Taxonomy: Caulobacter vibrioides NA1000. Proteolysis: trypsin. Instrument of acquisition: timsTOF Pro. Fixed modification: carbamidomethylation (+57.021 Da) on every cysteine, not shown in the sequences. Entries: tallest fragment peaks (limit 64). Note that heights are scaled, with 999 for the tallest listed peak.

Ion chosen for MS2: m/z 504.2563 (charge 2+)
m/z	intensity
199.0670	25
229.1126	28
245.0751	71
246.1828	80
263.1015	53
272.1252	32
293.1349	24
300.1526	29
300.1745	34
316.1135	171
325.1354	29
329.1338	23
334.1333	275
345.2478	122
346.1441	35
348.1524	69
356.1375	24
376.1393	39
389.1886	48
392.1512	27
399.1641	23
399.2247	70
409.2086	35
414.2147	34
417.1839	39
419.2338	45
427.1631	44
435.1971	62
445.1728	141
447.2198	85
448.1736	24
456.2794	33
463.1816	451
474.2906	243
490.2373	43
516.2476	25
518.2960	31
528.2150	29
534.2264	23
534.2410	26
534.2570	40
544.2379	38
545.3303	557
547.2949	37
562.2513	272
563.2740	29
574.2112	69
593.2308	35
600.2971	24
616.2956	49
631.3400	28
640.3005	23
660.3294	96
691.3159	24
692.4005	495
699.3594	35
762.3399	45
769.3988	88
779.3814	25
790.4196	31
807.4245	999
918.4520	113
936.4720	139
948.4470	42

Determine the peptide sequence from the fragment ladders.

The precursor has m/z 504.2563 and charge 2+, which gives a neutral mass of 1006.498 Da.

y-ion ladder, read starting at the C-terminus, from H2O plus a proton (19.018):
y2 246.1828: +227.1650 = a gap consistent with K + V
y3 345.2478: +99.0650 = V
y4 474.2906: +129.0428 = E
y5 545.3303: +71.0397 = A
y6 692.4005: +147.0702 = F
y7 807.4245: +115.0240 = D
y8 936.4720: +129.0475 = E
Spacing between the final y ion and MH+: 71.03 = A

b ions, from the N-terminus, starting at a proton (1.007):
b ion 316.1135: +315.1062 = a gap consistent with E + W
b ion 463.1816: +147.0681 = F
b ion 534.2264: +71.0448 = A
b ion 762.3399: +228.1135 = a gap consistent with D + L/I, or E + V
The whole peptide (MH+ - H2O) lies 227.15 above the last b ion, matching a gap consistent with A + R, or K + V

Reading, N- to C-terminus: AEDFAEV[227.1650 Da] (unresolved stretches are given as masses).

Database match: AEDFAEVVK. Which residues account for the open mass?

- VK: calculated 227.163, observed 227.1650
Calculated mass 1006.497 Da; observed 1006.498 Da.

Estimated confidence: 99%
Annotated peaks: 807.4245 (y7) | 545.3303 (y5) | 692.4005 (y6) | 463.1816 (b4) | 474.2906 (y4) | 316.1135 (b3) | 445.1728 (b4-18) | 936.4720 (y8) | 345.2478 (y3) | 918.4520 (y8-18) | 246.1828 (y2) | 245.0751 (int ED) | 399.2247 (int AEVV) | 263.1015 (int DF) | 762.3399 (b7) | 456.2794 (y4-18) | 534.2264 (b5)